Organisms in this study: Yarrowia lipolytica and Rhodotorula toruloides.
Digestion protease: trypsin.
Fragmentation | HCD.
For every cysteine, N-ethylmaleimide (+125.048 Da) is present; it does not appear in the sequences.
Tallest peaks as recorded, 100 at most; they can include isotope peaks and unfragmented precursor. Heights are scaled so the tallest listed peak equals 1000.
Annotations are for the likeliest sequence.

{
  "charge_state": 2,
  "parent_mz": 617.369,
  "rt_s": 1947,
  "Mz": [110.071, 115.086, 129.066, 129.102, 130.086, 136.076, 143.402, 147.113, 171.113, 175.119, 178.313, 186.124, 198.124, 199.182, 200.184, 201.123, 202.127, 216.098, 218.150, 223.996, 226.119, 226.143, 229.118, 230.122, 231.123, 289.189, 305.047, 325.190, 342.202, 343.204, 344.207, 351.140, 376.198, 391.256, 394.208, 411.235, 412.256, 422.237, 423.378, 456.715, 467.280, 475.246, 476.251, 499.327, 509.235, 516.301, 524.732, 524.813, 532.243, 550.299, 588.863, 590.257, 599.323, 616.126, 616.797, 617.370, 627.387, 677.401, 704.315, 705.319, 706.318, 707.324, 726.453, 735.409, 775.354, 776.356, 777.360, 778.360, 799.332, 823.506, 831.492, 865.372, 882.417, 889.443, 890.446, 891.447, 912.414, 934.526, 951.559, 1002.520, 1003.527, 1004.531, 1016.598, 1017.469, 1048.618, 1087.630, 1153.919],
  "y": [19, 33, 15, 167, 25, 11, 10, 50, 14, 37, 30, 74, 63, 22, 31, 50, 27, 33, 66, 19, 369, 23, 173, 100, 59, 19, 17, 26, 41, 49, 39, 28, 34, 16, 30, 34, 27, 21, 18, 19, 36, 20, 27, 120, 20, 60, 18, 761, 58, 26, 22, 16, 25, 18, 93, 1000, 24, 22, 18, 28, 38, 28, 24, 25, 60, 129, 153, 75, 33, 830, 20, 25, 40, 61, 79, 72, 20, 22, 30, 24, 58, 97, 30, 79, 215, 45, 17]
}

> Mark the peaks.
y1-H2O (129.10), y1-NH3 (130.09), y1 (147.11), b2 (186.12), internal PQ-CO (198.12), y2-NH3 (201.12), y2 (218.15), internal PQ (226.12), y3 (289.19), internal QPV (325.19), b4-NH3 (394.21), b4 (411.24), y8++ (412.26), y5 (499.33), y10-NH3++ (516.30), y10++ (524.81), internal PQPVQ (550.30), y11++ (588.86), prec++ (617.37), y6 (627.39), y7 (726.45), b7 (735.41), y8 (823.51), y9-NH3 (934.53), y9 (951.56), b10 (1016.60), y10 (1048.62), b11 (1087.63)

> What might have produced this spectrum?
GKPQPVQPLAAK 99%